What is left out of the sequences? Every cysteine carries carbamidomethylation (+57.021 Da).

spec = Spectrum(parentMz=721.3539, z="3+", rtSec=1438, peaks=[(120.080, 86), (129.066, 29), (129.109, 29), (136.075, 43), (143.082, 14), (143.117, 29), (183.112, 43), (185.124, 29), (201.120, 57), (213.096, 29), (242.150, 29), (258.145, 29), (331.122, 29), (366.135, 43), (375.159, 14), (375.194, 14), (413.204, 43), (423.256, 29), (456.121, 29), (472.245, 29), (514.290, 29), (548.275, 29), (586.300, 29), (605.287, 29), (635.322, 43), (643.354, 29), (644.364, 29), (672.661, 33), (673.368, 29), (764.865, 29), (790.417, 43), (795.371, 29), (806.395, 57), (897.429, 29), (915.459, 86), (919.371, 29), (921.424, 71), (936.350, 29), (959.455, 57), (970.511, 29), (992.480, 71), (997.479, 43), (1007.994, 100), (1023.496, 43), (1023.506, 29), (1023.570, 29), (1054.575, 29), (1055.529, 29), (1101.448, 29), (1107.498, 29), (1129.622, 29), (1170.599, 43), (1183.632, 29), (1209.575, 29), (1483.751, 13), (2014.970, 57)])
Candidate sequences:
1) FPELRPSDLDADGNPDYIK (prob. 99%)
Modified residues: none; Molecular formula: C96H144N24O33; Matched intensity: 35%; Measured neutral mass: 2161.040 Da
Interpreted peaks: 1007.994 y18(2+); 120.080 imm. F; 921.424 y8; 992.480 y9; 806.395 y7; 959.455 y17(2+); 2014.970 y18; 136.075 imm. Y; 413.204 internal-PSDL; 1170.599 b10; 423.256 y3; 643.354 b5; 1107.498 y10; 375.194 y6(2+)

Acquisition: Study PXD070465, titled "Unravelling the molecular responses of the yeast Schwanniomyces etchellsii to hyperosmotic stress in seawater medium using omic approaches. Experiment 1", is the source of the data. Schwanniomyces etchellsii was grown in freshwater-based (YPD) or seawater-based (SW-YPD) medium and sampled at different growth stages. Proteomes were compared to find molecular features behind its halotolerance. Cells lysed, protein cleaned on 1D SDS-PAGE gel, trypsin digestion; nanoLC C18, 45 min gradient, TripleTOF 6600plus in SWATH mode, spectral library from gel slices. Sample details: organism: Schwanniomyces etchellsii; strain: CECT 11406; material: yeast cells. Cleaved with trypsin. What were the spectra measured on? TripleTOF 6600+.